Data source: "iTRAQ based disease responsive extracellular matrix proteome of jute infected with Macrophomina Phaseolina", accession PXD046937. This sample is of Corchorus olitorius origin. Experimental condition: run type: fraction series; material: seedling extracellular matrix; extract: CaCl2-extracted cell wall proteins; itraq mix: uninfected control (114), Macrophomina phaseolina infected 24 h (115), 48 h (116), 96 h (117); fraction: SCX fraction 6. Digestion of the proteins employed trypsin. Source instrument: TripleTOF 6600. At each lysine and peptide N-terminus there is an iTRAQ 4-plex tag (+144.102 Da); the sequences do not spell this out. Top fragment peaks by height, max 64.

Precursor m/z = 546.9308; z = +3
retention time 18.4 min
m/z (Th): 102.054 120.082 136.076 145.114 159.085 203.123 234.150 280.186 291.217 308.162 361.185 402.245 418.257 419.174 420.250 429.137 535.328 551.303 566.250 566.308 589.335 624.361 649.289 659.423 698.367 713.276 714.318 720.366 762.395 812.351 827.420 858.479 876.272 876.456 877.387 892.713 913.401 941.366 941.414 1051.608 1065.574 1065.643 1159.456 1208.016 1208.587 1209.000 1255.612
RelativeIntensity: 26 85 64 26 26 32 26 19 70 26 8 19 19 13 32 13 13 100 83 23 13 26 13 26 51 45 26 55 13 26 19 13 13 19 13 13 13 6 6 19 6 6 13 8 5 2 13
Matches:
* YEEM(ox)VEFMEK, probability 99%
Modified residues: oxidation on M4 | Matched intensity: 58% | Cleavages seen: 8 of 9 | Order not shown by the fragments: none
Fragment ions: y3 at 551.303, imm F at 120.082, b3 at 566.250, y1 at 291.217, imm Y at 136.076, y4 at 698.367, b4 at 713.276, y2 at 420.250, imm E at 102.054, b1 at 308.162, b5 at 812.351, a1 at 280.186, y2-H2O at 402.245, y5 at 827.420, b4-CH4SO at 649.289, a6 at 913.401, b6 at 941.414